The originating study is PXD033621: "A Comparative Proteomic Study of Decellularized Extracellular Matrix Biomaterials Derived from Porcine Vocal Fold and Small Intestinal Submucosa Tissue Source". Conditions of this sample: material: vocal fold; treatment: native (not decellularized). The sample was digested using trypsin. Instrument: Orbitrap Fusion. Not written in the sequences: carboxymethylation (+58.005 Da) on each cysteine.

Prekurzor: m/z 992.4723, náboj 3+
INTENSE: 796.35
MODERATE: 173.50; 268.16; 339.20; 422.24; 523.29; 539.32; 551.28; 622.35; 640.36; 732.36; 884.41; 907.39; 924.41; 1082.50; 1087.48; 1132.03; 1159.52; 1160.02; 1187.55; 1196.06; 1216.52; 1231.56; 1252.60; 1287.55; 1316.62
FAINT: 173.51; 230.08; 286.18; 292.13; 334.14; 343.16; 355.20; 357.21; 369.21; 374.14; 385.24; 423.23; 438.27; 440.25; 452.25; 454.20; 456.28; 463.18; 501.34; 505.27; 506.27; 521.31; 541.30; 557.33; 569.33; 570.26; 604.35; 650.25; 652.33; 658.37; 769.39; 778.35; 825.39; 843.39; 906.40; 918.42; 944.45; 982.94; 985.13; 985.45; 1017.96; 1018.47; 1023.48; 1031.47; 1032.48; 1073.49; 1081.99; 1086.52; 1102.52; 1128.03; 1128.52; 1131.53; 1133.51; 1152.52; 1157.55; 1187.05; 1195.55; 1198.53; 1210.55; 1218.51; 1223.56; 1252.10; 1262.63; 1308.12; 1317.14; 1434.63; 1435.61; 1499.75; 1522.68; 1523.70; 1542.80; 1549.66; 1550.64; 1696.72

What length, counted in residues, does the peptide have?
Residues: 27.

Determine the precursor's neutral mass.
2974.395 Da, which is the difference m/z − 1.00728 multiplied by 3.

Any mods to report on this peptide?
Yes. What should be reported: oxidation on M24.

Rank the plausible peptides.
- VSVVATTPAGPVEAFDFAEYQPEM(+15.99)FEK, confident, 99%

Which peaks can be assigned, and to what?
268.16 -> b3-H2O, 286.18 -> b3, 334.14 -> int. AFD, 357.21 -> int. SVVA, 374.14 -> int. PEM(+15.99), 385.24 -> b4, 422.24 -> int. PAGPV, 423.23 -> y3, 438.27 -> b5-H2O, 454.20 -> y7-NH3++, 456.28 -> b5, 463.18 -> int. EAFD, 539.32 -> b6-H2O, 551.28 -> int. PAGPVE, 557.33 -> b6, 570.26 -> y4, 640.36 -> b7-H2O, 650.25 -> int. PEM(+15.99)FE, 658.37 -> b7, 732.36 -> y6-CH4SO, 796.35 -> y6, 906.40 -> y7-H2O, 907.39 -> y7-NH3, 924.41 -> y7, 1023.48 -> y8-CH4SO, 1087.48 -> y8, 1152.52 -> y9-CH4SO, 1159.52 -> y20++, 1160.02 -> y20++ isotope, 1216.52 -> y9, 1223.56 -> y10-CH4SO, 1287.55 -> y10, 1434.63 -> y11, 1549.66 -> y12, 1696.72 -> y13

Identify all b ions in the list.
b3, b4, b5, b6 and b7.

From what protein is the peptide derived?
Collagen alpha-3(VI) chain (COL6A3, A0A8D0XST9), residues 1886 to 1912; it is shared, with other genes numbering 96.